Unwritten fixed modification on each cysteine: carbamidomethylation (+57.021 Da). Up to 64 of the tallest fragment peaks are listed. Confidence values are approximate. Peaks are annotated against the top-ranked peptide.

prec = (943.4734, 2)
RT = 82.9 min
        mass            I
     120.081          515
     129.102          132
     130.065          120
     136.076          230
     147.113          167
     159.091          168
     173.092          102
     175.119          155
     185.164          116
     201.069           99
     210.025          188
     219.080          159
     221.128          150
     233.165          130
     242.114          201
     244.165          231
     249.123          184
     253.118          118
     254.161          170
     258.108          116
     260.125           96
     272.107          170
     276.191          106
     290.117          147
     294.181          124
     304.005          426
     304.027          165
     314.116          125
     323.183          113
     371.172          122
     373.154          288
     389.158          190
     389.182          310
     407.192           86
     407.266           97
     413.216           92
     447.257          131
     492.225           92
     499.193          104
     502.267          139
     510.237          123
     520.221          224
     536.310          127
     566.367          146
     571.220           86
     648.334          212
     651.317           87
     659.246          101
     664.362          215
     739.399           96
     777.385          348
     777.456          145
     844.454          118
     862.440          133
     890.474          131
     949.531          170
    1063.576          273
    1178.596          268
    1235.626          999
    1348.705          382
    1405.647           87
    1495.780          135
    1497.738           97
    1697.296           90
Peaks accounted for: imm F at 120.081, y1-H2O at 129.102, y1 at 147.113, int(AT) at 173.092, b2-H2O at 201.069, b2 at 219.080, int(TF-CO) at 221.128, int(SAT-H2O) at 242.114, int(TF) at 249.123, int(QE) at 258.108, int(SAT) at 260.125, b3-H2O at 272.107, b3 at 290.117, y2 at 294.181, b4-H2O at 373.154, int(SATF) at 407.192, y3 at 407.266, b5-H2O at 520.221, y4 at 536.310, b6 at 651.317, y5 at 664.362, y6 at 777.456, y8 at 949.531, y9 at 1063.576, y10 at 1178.596, y11 at 1235.626, y12 at 1348.705, y13 at 1495.780
Candidate: MSATFIGN(deam)NTAIQELFK
Probability: 0.90
Other possibilities: MSATFIGNN(deam)TAIQELFK, probability 0.05
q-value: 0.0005
Species: Homo sapiens
Observed mass: 1884.932 Da

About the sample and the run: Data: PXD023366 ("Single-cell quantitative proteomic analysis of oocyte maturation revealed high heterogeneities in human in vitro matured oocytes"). Sampled organism(s): Homo sapiens. Sample conditions: material: oocyte (single cell); time: metaphase II; treatment: in vivo maturation. The digesting enzyme was trypsin. Instrument = Q Exactive HF; fragmentation = HCD.